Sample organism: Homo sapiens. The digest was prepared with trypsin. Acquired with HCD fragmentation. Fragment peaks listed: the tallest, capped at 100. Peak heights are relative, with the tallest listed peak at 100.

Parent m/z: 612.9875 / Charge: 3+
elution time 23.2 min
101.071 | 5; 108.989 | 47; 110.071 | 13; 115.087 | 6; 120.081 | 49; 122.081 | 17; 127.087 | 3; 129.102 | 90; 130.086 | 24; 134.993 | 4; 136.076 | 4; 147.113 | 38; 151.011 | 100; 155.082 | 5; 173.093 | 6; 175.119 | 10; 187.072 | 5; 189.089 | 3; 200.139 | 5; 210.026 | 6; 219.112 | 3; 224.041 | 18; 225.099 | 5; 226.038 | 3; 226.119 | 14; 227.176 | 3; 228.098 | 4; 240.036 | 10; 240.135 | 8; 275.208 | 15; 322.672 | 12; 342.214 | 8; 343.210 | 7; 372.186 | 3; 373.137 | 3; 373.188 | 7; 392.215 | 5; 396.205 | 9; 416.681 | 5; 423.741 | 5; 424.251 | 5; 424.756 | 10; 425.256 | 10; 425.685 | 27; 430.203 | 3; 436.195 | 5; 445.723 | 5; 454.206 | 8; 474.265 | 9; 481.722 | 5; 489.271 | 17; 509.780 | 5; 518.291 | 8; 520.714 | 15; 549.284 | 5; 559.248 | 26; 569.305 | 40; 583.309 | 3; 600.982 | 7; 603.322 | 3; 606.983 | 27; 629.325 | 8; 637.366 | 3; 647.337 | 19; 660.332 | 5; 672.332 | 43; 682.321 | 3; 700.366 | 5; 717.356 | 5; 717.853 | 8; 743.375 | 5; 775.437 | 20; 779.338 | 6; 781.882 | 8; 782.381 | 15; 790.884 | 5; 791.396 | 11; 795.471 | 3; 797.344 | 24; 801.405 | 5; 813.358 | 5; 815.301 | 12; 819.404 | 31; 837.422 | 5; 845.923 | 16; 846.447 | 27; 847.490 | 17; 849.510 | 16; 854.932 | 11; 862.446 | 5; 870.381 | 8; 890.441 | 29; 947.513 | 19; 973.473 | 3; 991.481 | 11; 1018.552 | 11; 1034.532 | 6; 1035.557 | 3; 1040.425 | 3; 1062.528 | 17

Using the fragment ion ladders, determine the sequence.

The precursor appears at m/z 612.9875 with charge 3+; its neutral mass is 1835.941 Da.

Series: y; read from: C-terminus; start: water plus a proton (19.018):
y1 147.113: +128.095 = K
y2 275.208: +128.095 = K
y4 518.291: +243.083 = possibly D + Q, or E + N, or G + W (order not shown)
y5 647.337: +129.046 = E
y6 775.437: +128.100 = K
y8 947.513: +172.076 = possibly A + T (order not shown)
y9 1018.552: +71.039 = A
Spacing between the final y ion and MH+: 818.40 = a gap of unknown composition

Reading the b ions from the N-terminus, with a proton (1.007) as the start:
b 430.203: +429.196 = a gap of unknown composition
b 559.248: +129.045 = E
b 672.332: +113.084 = L/I
b 819.404: +147.072 = F
b 890.441: +71.037 = A
b 991.481: +101.040 = T
b 1062.528: +71.047 = A

The steps fix {429.196}ELFATAKE{243.083}KK, where a mass stands for residues that they leave open. L stands for leucine or isoleucine, which have the same mass.

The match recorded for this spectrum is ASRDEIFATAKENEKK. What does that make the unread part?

429.196: ASRD, 429.197 by calculation
243.083: NE, 243.086 by calculation
Whole peptide: calculated 1835.938 Da, measured 1835.941.

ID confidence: 0.99
Peak labels: y1-H2O (129.102); imm F (120.081); b6 (672.332); y1 (147.113); b7 (819.404); b8 (890.441); prec-H2O+++ (606.983); b5 (559.248); y1-NH3 (130.086); y6 (775.437); y5 (647.337); y8 (947.513); b10 (1062.528); b15++ (845.923); y2 (275.208); b14++ isotope (782.381); b9 (991.481); y9 (1018.552); y8++ (474.265); b14++ (781.882); b13++ isotope (717.853); y5-H2O (629.325); y4 (518.291); a10 (1034.532); b12++ (660.332); y7++ (423.741); b8++ (445.723); b13++ (717.356); a8 (862.446); y9++ (509.780); b7-H2O (801.405); b15-NH3++ (837.422); y10++ (583.309); b9-H2O (973.473); b4 (430.203); int. ENE (373.137); int. KEN (372.186)